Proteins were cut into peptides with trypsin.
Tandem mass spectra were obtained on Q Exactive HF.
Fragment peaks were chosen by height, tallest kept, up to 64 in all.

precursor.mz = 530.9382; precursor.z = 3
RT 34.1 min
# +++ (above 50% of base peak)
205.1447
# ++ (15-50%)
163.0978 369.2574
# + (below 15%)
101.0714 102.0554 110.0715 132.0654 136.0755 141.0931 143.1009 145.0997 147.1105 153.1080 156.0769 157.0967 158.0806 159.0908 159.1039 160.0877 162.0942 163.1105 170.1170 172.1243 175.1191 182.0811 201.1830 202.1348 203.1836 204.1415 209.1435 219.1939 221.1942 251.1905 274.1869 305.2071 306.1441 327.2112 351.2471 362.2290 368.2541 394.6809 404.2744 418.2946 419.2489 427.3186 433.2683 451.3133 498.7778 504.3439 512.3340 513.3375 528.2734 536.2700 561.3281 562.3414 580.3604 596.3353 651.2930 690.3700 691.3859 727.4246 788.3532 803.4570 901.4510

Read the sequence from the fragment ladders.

A precursor at m/z 530.9382 with charge 3+ means a neutral mass of 1589.793 Da.

y ladder (C-terminus first), start = water + proton (19.018):
y1 175.1191: +156.1013 = R
y2 274.1869: +99.0678 = V
y4 536.2700: +262.0831 = a gap, perhaps D + F, or M + M
y5 651.2930: +115.0230 = D
y6 788.3532: +137.0602 = H
Delta mass, final y ion to intact peptide (MH+): 802.45 = an unresolved gap

b series | from N-terminus | start H+ (1.007):
b1 433.2683: +432.2610 = Q with the terminal +304.21
b2 561.3281: +128.0598 = Q
b3 690.3700: +129.0419 = E
b4 803.4570: +113.0870 = L/I

These singly charged ions give only part of the sequence: [iTRAQ8plex]-QQELHD(262.0831 Da)VR. Any L could be I.

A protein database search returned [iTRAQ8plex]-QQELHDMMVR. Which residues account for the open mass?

262.0831 = MM (calculated 262.081)
Whole peptide: calculated 1589.796 Da, measured 1589.793.

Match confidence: very high
Peak identities:
110.0715 immonium H
433.2683 b1
651.2930 y5
175.1191 y1
690.3700 b3
536.2700 y4
788.3532 y6
394.6809 y6 2+
561.3281 b2
101.0714 immonium Q
528.2734 b6 2+
102.0554 immonium E
803.4570 b4
274.1869 y2